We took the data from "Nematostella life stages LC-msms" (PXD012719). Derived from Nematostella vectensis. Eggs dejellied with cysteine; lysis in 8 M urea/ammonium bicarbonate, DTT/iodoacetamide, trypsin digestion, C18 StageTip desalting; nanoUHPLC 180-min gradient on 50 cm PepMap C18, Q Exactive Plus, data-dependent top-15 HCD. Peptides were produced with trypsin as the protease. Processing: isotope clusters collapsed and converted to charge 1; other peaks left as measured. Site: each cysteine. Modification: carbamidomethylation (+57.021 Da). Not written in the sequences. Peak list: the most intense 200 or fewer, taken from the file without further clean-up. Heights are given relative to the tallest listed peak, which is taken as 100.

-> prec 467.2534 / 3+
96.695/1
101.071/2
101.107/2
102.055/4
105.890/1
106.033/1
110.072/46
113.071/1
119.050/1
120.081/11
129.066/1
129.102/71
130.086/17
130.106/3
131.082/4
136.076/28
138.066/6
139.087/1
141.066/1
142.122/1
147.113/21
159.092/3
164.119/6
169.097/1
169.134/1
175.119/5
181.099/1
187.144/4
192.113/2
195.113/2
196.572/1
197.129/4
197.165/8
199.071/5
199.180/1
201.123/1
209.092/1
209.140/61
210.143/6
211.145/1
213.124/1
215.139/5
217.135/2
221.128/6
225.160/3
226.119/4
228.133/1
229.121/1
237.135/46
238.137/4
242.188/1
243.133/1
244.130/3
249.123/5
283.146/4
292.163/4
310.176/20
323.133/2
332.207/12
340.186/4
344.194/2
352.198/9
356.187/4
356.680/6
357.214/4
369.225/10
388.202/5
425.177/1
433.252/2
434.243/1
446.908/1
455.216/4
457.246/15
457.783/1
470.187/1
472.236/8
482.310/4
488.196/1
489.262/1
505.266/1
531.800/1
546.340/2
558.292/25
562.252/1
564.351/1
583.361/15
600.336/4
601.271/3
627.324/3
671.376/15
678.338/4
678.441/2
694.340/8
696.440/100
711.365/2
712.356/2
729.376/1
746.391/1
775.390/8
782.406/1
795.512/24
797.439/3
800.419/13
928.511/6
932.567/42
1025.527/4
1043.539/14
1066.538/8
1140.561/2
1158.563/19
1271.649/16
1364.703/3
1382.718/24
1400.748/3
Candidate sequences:
* KIDDKEITFYK - 99%
Modifications: none
Theoretical neutral mass: 1398.7395 Da
Error: -0.8 ppm
Bonds covered: 10 of 10
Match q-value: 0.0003
Source protein: TIR domain-containing protein (NEMVEDRAFT_v1g243976, A7SAI7)
Organism: Nematostella vectensis
Order not shown by the fragments: none
Fragment ions: 147.113 = y1 | 310.176 = y2 | 457.246 = y3 | 558.292 = y4 | 671.376 = y5 | 800.419 = y6 | 928.511 = y7 | 1043.539 = y8 | 1158.563 = y9 | 1271.649 = y10 | 242.188 = b2 | 357.214 = b3 | 472.236 = b4 | 600.336 = b5 | 729.376 = b6 | 627.324 = b10++ | 129.102 = y1-H2O | 130.086 = y1-NH3 | 292.163 = y2-H2O | 782.406 = y6-H2O | 1025.527 = y8-H2O | 1140.561 = y9-H2O | 225.160 = b2-NH3 | 340.186 = b3-NH3 | 455.216 = b4-NH3 | 711.365 = b6-H2O | 712.356 = b6-NH3 | 356.187 = b6-H2O++ | 356.680 = b6-NH3++ | 101.107 = a1 | 488.196 = int. DDKE | 102.055 = immonium E | 120.081 = immonium F | 136.076 = immonium Y | 130.106 = y1-H2O iso1